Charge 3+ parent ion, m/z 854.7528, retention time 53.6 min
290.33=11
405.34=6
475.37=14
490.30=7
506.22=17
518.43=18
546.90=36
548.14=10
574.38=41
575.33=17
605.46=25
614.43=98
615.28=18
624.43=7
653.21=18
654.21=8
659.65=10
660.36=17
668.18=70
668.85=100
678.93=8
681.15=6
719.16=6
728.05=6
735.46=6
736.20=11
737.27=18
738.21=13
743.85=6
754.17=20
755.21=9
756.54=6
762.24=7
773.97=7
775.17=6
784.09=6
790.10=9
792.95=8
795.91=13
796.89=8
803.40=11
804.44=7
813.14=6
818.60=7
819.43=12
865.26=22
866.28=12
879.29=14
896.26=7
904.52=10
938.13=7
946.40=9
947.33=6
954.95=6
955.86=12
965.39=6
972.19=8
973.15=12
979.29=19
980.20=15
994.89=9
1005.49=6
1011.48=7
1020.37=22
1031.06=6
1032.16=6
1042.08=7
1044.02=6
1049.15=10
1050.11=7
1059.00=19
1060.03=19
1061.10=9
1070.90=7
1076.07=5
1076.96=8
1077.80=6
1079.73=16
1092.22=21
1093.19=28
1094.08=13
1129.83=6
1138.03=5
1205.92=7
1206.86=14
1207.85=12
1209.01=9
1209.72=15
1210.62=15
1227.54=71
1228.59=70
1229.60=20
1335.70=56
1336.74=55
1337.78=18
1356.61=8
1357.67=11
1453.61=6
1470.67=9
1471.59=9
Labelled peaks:
506.22: y4
653.21: y5 +F
754.17: y6 +T
972.19: y7 +W(diox)
1227.54: y10 +PAS
614.43: y10^2
1356.61: y11 +E
678.93: y11^2
994.89: y16^2
475.37: b2 +(itraq8)-GL
574.38: b3 +V
737.27: b4 +Y
865.26: b5 +Q
979.29: b6 +N
546.90: b7^2 +L
1335.70: b9 +NE
668.85: b9^2
795.91: b12^2 +PAS
955.86: b14^2 +W(diox)T
1079.73: b16^2 +FT
946.40: b14-18^2
736.20: y6-18 or y12^2
575.33: b3 13C
654.21: y5 13C
755.21: y6 13C
866.28: b5 13C
1336.74: b9 13C
Interpretation: (itraq8)-GLVYQNLNEPASW(diox)TFTDDR [fairly confident]
Modifications: an iTRAQ 8-plex tag on the N-terminus and dioxidation on W13
Elemental formula: C106[13C]7H168N29[15N]O38
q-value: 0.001

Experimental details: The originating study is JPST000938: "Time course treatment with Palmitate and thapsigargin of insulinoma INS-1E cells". The origin of the sample is Rattus rattus. Sample conditions: material: INS-1E insulinoma cells; strain: INS-1E. Proteins were proteolysed with trypsin. The instrument was LTQ Orbitrap Velos, and the fragmentation method was CID. MS2 resolution: low (0.5 m/z tolerance).